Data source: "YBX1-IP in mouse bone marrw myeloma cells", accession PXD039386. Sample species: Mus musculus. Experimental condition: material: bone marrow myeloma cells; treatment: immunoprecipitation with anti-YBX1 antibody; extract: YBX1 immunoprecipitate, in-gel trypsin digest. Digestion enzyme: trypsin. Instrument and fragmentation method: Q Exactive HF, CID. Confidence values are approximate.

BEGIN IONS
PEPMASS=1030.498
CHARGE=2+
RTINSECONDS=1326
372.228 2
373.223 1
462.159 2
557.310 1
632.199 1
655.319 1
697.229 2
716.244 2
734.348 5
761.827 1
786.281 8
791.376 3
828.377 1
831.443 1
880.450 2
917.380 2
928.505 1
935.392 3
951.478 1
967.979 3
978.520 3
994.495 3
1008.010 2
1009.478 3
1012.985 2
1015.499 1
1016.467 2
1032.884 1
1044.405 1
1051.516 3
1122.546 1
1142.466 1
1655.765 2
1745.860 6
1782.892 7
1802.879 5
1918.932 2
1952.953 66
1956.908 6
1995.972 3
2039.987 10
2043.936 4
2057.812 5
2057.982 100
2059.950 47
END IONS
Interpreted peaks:
372.228	y4
557.310	y6
655.319	y15-NH3++
734.348	b9
791.376	b10
994.495	y11
1009.478	b12
1051.516	y12
1122.546	y13
1745.860	y20
1802.879	y21
Candidates, best first:
* GEAGPPGPAGFAGPPGADGQPGAK [strong, 90%]
Elemental formula: C90H134N26O30; Theoretical neutral mass: 2058.9759 Da; Backbone bonds with an ion: 9 of 23; Protein: Collagen alpha-1(I) chain (Col1a1, P11087); Protein positions: 792-815; Precursor neutral mass: 2058.981 Da; Residues whose order the peaks leave open: G1-A3, P5-A9, P14-D18, G19-Q20, P21-K24